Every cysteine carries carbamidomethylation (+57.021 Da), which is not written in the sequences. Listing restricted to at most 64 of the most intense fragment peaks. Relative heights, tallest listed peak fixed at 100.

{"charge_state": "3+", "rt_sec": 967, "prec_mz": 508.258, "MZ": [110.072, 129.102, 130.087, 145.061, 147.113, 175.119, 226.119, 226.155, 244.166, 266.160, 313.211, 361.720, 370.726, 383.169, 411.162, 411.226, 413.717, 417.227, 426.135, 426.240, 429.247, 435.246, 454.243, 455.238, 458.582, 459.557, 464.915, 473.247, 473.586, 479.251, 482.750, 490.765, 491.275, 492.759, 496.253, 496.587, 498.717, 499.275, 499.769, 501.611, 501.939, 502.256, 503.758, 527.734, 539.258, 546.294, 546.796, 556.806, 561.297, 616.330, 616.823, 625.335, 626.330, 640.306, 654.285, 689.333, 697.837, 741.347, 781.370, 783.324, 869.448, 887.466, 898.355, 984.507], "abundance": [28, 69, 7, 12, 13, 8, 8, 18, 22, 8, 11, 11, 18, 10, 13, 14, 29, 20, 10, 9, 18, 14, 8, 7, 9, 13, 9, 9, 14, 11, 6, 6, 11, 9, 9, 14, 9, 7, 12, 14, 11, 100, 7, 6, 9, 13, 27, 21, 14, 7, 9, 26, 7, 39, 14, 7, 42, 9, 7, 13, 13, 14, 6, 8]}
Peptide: SGEHKDEDRPKPK
Confidence: confident
Mods: none
Share of listed intensity explained: 58%
Bond coverage: 11 of 12
Source protein: Histone-lysine N-methyltransferase SETD1B (SETD1B, Q9UPS6)
Position in protein: 913-925
Species: Homo sapiens
Observed mass: 1521.752 Da
Stretches of unproven order: P10-K11
Assignments:
110.072	imm. H
129.102	y1-H2O
130.087	y1-NH3
145.061	b2
147.113	y1
226.155	y2-H2O
244.166	y2
266.160	int HK
313.211	y5^2
361.720	y6-H2O^2
370.726	y6^2
383.169	a4
411.162	b4
417.227	y10^3
426.240	y7-H2O^2
435.246	y7^2
479.251	y12^3
492.759	y8^2
502.256	precursor-H2O^3
527.734	b9^2
539.258	b5
556.806	y9^2
616.330	y10-H2O^2
616.823	y10-NH3^2
625.335	y10^2
640.306	b11^2
654.285	b6
783.324	b7
898.355	b8
984.507	y8

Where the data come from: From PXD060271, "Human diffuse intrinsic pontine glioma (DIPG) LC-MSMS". Material from Homo sapiens was analysed. Sample conditions: material: cells; extract: anti-Flag immunoprecipitation. The peptides result from digestion with trypsin. Spectra were recorded on Q Exactive HF using HCD fragmentation.